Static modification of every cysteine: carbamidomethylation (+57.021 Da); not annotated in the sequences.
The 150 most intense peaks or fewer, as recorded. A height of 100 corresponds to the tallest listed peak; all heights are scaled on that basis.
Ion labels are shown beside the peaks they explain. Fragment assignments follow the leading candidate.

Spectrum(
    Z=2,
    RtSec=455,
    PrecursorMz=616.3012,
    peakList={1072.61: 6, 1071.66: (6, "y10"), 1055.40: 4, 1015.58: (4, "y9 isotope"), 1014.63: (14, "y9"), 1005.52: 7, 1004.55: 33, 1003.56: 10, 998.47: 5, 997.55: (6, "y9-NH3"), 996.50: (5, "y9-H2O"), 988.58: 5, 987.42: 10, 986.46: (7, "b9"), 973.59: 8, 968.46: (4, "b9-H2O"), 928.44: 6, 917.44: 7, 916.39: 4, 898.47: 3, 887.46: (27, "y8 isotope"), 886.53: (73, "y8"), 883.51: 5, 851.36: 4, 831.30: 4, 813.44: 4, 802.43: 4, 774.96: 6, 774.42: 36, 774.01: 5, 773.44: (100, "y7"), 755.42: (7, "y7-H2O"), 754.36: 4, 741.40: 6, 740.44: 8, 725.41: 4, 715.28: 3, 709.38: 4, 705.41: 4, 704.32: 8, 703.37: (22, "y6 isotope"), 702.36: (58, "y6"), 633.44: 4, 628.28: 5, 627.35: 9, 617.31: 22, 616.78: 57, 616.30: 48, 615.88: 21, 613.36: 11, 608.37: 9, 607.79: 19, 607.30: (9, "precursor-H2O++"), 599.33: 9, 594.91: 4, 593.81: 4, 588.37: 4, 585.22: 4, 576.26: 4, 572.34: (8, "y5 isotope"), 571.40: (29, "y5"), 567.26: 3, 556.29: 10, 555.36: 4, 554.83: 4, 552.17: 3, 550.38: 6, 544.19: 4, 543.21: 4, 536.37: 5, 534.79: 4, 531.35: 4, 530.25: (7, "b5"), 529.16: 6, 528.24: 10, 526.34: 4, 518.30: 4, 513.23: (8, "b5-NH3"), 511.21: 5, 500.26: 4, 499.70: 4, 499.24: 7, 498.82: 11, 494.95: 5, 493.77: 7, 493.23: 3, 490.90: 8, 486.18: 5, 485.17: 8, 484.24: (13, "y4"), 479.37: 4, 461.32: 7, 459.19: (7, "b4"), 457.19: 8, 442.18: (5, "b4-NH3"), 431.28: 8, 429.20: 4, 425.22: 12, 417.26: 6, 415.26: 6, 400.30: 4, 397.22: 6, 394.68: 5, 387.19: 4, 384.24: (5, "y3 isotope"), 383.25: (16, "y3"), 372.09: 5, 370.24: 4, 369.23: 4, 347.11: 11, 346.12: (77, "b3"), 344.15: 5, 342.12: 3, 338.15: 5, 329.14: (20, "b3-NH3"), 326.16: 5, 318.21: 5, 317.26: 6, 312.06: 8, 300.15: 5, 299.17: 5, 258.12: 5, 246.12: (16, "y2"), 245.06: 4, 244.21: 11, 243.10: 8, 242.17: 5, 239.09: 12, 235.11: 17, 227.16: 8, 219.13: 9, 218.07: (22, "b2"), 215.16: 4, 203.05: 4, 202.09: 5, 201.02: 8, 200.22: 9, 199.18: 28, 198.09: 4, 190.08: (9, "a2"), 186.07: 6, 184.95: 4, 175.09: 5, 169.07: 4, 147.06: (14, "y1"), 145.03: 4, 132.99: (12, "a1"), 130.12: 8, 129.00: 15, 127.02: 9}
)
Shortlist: {"CGQLAMSTHVK": "99%"}
PTMs: only the fixed ones; Elemental formula: C50H86N16O16S2; Precursor error: +2.4 ppm; Cleavages seen: 10 of 10; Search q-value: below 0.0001; Protein: Transcriptional regulator, ArsR family (Nmar_1352, A9A2K9); Order not shown by the fragments: none

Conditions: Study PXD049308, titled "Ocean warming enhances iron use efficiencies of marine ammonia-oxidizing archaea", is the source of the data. Derived from Nitrosopumilus maritimus SCM1. The study asks how growth temperature and iron availability interact to shape iron requirements and iron use efficiency in the marine ammonia-oxidizing archaeon Nitrosopumilus maritimus SCM1. Cultures were grown at 23, 27 and 32 °C under low-iron (250 nM) and high-iron (1.25 µM) conditions, and whole-cell proteomes were compared. Sample conditions: strain: SCM1; material: whole cells; medium: trace metal clean medium with 1 mM ammonia. Enzyme used for proteolysis: trypsin. The instrument used was Orbitrap Fusion. Expect fragment mass errors of up to 0.5 m/z.